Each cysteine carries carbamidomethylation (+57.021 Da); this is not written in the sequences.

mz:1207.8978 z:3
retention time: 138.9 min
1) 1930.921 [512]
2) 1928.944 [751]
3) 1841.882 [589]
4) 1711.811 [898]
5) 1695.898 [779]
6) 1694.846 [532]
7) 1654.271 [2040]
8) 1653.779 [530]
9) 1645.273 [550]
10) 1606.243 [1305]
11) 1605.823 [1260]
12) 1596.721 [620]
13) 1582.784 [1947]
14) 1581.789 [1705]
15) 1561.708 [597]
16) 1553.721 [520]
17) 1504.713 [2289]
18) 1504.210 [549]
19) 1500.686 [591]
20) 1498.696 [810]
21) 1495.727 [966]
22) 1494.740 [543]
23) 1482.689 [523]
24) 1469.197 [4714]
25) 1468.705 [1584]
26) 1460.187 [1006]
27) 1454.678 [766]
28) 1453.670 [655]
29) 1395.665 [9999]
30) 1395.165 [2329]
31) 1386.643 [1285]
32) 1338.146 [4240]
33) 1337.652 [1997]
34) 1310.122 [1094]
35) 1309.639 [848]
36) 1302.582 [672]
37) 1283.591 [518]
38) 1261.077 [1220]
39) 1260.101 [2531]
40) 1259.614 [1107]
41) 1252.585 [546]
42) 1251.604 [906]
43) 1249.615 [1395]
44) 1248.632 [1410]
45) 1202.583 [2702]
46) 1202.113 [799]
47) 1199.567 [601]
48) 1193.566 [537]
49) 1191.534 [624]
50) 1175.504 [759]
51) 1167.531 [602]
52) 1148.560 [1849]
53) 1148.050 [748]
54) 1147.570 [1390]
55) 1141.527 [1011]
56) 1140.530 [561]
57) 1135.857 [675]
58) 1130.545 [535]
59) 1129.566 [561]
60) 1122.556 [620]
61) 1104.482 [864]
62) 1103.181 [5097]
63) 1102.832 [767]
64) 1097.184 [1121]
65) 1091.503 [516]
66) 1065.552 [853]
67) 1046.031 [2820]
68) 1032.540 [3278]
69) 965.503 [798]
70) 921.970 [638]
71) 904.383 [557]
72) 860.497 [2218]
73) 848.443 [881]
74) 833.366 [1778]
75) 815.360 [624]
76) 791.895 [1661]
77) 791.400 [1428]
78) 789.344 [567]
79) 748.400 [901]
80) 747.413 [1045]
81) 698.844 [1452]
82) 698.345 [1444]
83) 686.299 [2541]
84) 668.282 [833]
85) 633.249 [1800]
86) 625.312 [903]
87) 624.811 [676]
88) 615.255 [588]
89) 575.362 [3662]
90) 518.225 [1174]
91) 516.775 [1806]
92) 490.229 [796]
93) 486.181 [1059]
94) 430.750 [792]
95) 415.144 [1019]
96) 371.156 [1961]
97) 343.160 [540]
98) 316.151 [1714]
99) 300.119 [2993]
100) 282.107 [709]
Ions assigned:
  282.11 DPS-H2O internal
  300.12 DPS internal
  316.15 b3
  343.16 GDLG internal
  371.16 PSDA internal
  415.14 DPSD internal
  430.75 y8 2+
  516.78 y10 2+
  518.23 PSDAF internal
  575.36 y5
  615.26 b6
  624.81 y12 2+
  625.31 y12 2+ isotope
  668.28 b7-H2O
  686.30 b7
  698.35 y13 2+
  698.84 y13 2+ isotope
  747.41 y7
  791.40 y15 2+
  791.90 y15 2+ isotope
  815.36 b8-H2O
  833.37 b8
  860.50 y8
  1032.54 y10
  1122.56 y21 2+
  1129.57 y11-H2O
  1130.55 y11-NH3
  1147.57 y11
  1193.57 y22-H2O 2+
  1202.58 y22 2+
  1248.63 y12
  1260.10 y23 2+
  1309.64 y24 2+
  1338.15 y25 2+
  1386.64 y26-NH3 2+
  1395.17 y26 2+
  1395.67 y13
  1460.19 y27-NH3 2+
  1468.71 y27 2+
  1469.20 y27 2+ isotope
  1494.74 y14
  1504.21 y28 2+
  1561.71 y29 2+
  1581.79 y15
  1582.78 y15 isotope
  1596.72 y30-NH3 2+
  1645.27 y31-NH3 2+
  1653.78 y31 2+
  1694.85 y16
  1928.94 y18
Candidate: SLDPSDAFNGVDCN[Deamidated]SLSFLSVFTDGDLGDSGKRK, probability 40%

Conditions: Species in the dataset: Homo sapiens and Mus musculus. Digested with trypsin. Run on Q Exactive.